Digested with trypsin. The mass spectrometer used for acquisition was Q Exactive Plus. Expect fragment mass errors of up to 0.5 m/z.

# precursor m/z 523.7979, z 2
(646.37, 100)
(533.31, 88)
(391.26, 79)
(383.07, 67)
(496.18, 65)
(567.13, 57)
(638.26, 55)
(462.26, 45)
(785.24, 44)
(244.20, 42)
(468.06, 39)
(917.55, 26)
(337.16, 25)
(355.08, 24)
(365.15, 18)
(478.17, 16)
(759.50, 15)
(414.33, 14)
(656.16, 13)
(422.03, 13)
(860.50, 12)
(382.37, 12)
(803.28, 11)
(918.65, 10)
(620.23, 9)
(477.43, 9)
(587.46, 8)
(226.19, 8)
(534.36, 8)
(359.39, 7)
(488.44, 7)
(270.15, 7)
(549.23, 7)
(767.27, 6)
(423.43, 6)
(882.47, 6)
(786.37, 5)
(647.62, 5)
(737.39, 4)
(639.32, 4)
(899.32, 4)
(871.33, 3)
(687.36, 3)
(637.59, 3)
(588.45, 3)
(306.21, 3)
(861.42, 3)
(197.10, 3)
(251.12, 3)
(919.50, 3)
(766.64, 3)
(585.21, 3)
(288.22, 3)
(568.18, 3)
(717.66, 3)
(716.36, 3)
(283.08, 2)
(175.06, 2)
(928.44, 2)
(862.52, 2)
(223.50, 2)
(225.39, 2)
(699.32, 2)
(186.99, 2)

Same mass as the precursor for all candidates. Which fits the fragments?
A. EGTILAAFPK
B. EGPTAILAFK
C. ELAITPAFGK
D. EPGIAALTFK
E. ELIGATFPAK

The answer is A, EGTILAAFPK.

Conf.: 0.99
Labelled peaks: 186.99 = b2, 226.19 = y2-H2O, 244.20 = y2, 270.15 = b3-H2O, 288.22 = b3, 391.26 = y3, 462.26 = y4, 496.18 = b5-H2O, 533.31 = y5, 534.36 = y5 isotope, 638.26 = b7-H2O, 639.32 = b7-H2O isotope, 646.37 = y6, 759.50 = y7, 860.50 = y8, 861.42 = y8 isotope, 882.47 = b9-H2O, 917.55 = y9, 918.65 = y9 isotope